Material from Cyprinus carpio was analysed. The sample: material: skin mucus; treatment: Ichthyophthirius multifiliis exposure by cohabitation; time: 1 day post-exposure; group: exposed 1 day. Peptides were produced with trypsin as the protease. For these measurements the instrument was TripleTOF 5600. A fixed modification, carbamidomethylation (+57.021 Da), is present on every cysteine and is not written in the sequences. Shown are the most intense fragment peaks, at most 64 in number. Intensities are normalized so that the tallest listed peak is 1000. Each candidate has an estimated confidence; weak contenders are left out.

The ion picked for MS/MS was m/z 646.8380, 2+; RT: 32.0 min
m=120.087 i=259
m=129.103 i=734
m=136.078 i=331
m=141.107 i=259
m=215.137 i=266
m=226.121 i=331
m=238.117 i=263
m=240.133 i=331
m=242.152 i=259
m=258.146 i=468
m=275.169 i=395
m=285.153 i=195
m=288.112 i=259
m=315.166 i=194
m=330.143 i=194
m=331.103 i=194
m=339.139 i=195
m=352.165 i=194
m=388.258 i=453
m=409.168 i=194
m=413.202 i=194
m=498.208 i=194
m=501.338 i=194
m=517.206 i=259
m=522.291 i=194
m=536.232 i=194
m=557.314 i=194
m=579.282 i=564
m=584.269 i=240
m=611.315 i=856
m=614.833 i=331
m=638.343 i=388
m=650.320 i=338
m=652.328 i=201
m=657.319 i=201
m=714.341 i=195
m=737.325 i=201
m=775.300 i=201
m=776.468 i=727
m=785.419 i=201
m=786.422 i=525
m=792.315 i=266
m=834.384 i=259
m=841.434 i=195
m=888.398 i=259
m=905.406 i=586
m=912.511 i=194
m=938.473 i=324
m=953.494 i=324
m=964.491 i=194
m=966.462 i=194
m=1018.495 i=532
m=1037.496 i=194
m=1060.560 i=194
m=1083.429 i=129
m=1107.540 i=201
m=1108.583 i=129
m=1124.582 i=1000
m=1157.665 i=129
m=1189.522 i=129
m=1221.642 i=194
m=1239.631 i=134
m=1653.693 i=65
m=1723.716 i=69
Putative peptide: APSNM(ox)FQIIQK [0.99]
Modified residues: oxidation on M5
Elemental formula: C57H93N15O17S
Precursor mass error: +1.5 ppm
Explained intensity: 43%
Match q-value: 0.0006
Fragment annotation:
129.10  y1-H2O+
238.12  b3-H2O+
258.15  y2-NH3+
275.17  y2+
352.17  b4-H2O+
388.26  y3+
501.34  y4+
517.21  b5+
611.32  y10++
614.83  precursor-CH4SO++
775.30  b7-NH3+
776.47  y6+
888.40  b8-NH3+
905.41  b8+
1018.50  b9+
1107.54  y9-NH3+
1124.58  y9+
1221.64  y10+